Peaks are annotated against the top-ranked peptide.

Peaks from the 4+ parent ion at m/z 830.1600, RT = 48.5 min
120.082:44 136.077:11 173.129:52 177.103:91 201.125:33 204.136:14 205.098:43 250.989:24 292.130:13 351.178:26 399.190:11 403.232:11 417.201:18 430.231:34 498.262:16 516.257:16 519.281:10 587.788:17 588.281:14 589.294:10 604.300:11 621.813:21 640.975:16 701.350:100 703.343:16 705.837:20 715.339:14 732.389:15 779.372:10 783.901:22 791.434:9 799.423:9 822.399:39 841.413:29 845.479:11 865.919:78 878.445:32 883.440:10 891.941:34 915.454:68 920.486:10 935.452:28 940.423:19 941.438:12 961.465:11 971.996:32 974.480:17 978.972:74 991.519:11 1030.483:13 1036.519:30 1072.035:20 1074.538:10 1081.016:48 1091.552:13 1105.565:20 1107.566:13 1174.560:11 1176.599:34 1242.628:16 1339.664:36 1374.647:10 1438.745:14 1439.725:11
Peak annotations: y2 at 204.14, y4 at 430.23, y6 at 604.30, y7 at 701.35, y7++ at 351.18, y16++ at 822.40, y17++ at 865.92, y18++ at 915.45, y19++ at 972.00, y20++ at 1036.52, y21++ at 1072.04, b2 at 201.13, b4 at 417.20, b12 at 1174.56, b14 at 1374.65, b4-H2O at 399.19, b5-H2O at 498.26, b8-H2O at 799.42, a2 at 173.13
Suggested sequence: TVTDVSTIDGNAAELVSGRPVSDTTEPSSPEGK with an M+1 precursor (highly likely)
Modifications: none
Intensity explained: 39%
Backbone bonds with an ion: 12 of 32
Precursor neutral mass: 3316.611 Da (M+1 peak)

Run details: The sample is from Homo sapiens. Fragmentation was done with HCD.